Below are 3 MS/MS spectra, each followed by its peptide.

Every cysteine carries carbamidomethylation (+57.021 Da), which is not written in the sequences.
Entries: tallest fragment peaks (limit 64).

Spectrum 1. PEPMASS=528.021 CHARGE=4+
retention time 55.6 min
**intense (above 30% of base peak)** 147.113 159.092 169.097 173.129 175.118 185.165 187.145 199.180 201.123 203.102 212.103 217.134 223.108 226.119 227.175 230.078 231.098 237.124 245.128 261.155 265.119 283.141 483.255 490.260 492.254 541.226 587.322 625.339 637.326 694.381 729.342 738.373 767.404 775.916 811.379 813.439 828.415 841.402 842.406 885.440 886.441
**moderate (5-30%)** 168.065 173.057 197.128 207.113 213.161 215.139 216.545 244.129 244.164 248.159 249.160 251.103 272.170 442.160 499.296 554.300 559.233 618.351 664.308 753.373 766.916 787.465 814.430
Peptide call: TEGDGVYTLNDKKQWINK (confidence 90%)
Annotation:
147.113: y1
159.092: imm. W
203.102: a2
230.078: internal GDG
231.098: b2
244.129: y2-NH3
261.155: y2
442.160: b5-H2O
541.226: b6-H2O
559.233: b6
587.322: y9^2
694.381: y11^2
766.916: y12-H2O^2
767.404: y12-NH3^2
775.916: y12^2

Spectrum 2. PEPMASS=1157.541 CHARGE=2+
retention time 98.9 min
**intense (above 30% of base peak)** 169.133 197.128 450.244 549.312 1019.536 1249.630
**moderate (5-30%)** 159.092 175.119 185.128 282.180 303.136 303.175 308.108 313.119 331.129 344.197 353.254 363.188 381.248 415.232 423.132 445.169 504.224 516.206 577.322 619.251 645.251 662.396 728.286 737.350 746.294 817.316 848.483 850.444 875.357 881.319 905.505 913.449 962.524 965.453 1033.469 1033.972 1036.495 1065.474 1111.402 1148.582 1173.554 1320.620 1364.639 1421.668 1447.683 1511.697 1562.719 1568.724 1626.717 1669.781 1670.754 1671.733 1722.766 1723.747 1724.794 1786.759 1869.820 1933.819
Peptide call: ALPVFCDM(+15.99)DTEGGGWLVFQR (confidence 99%)
Annotation:
159.092: imm. W
169.133: internal PV-CO
175.119: y1
185.128: b2
197.128: internal PV
282.180: b3
303.175: y2
308.108: internal FC
344.197: internal PVF
353.254: a4
381.248: b4
423.132: internal FCD
450.244: y3
504.224: internal PVFC
549.312: y4
619.251: internal PVFCD
662.396: y5
848.483: y6
905.505: y7
962.524: y8
1019.536: y9
1033.469: y18-CH4SO^2
1033.972: y18-CH4SO^2 isotope
1065.474: y18^2
1148.582: y10
1249.630: y11
1364.639: y12
1511.697: y13
1562.719: y14-CH4SO
1626.717: y14
1786.759: y15
1869.820: y16-CH4SO
1933.819: y16

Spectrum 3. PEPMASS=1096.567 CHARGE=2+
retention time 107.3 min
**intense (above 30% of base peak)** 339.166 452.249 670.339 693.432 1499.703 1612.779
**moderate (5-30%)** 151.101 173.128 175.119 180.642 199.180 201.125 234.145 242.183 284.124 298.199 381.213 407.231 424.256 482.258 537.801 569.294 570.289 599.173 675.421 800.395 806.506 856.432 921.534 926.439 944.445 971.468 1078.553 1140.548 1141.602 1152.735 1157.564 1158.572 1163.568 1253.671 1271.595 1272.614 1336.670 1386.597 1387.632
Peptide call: (-17.03)-QLNLKLLDNWDSVTSTFSK (confidence 99%)
Annotation:
173.128: internal VT-CO
201.125: internal VT
234.145: y2
242.183: internal LK
339.166: b3
381.213: y3
424.256: a4
452.249: b4
482.258: y4
569.294: y5
670.339: y6
675.421: b6-H2O
693.432: b6
806.506: b7
856.432: y8
921.534: b8
971.468: y9
1157.564: y10
1158.572: y10 isotope
1271.595: y11
1336.670: b11
1386.597: y12
1499.703: y13
1612.779: y14

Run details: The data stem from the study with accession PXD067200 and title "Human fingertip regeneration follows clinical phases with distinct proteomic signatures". The sample was prepared from Homo sapiens. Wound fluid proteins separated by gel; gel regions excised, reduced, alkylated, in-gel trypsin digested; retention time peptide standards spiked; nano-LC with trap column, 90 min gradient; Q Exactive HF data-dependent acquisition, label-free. Recorded for this sample: material: wound fluid; clinical group: fingertip amputation wound; treatment: silicone finger cap. The protein sample was treated with trypsin for digestion. MS used: Q Exactive HF.